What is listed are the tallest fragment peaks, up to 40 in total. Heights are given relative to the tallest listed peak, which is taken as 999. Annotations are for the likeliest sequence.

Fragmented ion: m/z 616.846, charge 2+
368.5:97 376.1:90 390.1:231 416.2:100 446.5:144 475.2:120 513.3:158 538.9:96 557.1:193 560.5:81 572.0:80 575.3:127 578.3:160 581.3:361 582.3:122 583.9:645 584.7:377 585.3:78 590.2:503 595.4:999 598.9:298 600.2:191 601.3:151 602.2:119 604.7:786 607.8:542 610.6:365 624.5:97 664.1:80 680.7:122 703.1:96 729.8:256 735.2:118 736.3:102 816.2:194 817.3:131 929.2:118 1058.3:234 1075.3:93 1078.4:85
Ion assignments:
b2+	416.2
b3-NH3+	585.3
prec-H2O++	607.8
b4+	703.1
b5+	816.2
b6+ or y7-NH3+	929.2
b7+	1058.3
Possible identities: {"(+229.16)-GEWTILER": "95%"}
Intensity explained: 15%
Cleavages seen: 4 of 7
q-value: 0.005
Protein: Gap junction delta-2 protein (Gjd2, O54851)
Protein's organism: Mus musculus
Measured neutral mass: 1231.677 Da
Order not shown by the fragments: G1-E2, W3-T4, L6-E7

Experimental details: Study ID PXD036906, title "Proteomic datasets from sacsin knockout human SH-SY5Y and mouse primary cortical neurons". The material is from Mus musculus. For digestion, trypsin was used. Fragmentation method: CID. The fragment scans are low resolution (about ±0.5 m/z).